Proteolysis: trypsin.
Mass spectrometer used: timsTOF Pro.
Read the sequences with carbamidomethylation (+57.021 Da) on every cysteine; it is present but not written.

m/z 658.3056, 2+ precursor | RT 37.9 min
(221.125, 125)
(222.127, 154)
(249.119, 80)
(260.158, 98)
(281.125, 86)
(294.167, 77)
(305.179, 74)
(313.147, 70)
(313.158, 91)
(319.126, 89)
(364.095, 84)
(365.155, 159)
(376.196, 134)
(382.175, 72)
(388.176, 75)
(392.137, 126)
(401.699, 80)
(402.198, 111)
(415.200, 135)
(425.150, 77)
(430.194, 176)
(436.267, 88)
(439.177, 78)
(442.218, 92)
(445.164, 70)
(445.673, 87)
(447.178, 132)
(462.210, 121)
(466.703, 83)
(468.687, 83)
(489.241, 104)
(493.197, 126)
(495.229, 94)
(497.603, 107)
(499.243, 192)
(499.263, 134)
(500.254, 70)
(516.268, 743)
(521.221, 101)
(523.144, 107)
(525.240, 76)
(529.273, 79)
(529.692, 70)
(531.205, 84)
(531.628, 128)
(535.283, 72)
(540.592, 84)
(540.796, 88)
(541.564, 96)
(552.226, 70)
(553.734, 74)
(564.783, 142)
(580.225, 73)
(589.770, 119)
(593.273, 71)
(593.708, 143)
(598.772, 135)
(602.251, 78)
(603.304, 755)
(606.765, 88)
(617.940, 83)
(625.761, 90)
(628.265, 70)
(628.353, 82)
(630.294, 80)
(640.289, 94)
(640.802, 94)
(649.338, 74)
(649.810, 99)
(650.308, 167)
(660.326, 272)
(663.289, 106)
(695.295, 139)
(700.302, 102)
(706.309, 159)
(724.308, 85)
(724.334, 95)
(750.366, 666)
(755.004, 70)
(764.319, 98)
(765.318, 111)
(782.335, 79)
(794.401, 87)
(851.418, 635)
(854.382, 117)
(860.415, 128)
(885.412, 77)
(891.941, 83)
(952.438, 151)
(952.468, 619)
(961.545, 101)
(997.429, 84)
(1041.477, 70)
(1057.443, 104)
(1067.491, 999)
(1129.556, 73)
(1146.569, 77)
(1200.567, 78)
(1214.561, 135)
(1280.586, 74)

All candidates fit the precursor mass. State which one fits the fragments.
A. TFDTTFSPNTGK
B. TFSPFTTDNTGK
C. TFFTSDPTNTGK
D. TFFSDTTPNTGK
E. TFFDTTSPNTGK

A. How many b and y ions does each candidate match? 9 for A, 5 for B, 4 for C, 5 for D and 6 for E.

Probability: 0.99
Ions assigned: 305.179 -> y3 | 516.268 -> y5 | 603.304 -> y6 | 750.366 -> y7 | 851.418 -> y8 | 952.468 -> y9 | 1067.491 -> y10 | 1214.561 -> y11 | 249.119 -> b2 | 402.198 -> y4-NH3 | 499.243 -> y5-NH3 | 525.240 -> y10-H2O++ | 598.772 -> y11-H2O++ | 447.178 -> b4-H2O | 695.295 -> b6-H2O | 782.335 -> b7-H2O | 221.125 -> a2 | 313.147 -> internal-PNT